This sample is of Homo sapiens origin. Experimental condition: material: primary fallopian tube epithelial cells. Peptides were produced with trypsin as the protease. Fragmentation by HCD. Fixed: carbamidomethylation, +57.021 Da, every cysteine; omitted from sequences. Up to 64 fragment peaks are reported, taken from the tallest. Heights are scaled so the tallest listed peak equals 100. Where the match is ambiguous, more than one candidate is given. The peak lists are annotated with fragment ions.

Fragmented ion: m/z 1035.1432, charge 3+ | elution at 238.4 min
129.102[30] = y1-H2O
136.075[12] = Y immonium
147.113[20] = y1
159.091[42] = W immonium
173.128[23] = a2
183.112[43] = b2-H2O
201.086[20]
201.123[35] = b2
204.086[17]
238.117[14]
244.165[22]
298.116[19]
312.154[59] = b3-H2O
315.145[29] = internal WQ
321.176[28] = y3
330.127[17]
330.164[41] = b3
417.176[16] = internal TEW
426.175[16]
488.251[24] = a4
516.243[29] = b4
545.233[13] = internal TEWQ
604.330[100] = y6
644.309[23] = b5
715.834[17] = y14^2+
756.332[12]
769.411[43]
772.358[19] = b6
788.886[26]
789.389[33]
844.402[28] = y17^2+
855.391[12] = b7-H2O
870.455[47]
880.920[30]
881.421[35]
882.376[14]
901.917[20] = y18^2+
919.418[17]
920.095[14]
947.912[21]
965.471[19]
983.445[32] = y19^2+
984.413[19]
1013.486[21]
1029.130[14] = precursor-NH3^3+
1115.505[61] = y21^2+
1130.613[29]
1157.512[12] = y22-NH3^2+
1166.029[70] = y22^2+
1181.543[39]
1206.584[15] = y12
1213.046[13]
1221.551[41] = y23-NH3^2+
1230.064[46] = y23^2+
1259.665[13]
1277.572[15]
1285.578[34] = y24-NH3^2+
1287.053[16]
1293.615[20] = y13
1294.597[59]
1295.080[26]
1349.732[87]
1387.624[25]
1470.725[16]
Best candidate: VTEWQQTYTYDSGIHSGANTCVPSVSSK at M+1
Estimated probability: 90%
PTMs: only the fixed ones
Chemical formula: C133H200N36O48S
Matched intensity: 55%
Backbone bonds with an ion: 15 of 27
Organism: Homo sapiens
Measured neutral mass: 3102.408 Da (M+1 peak)
Order taken from the database: V1-T2, Y8-T9, S12-I14, G17-V22, P23-V25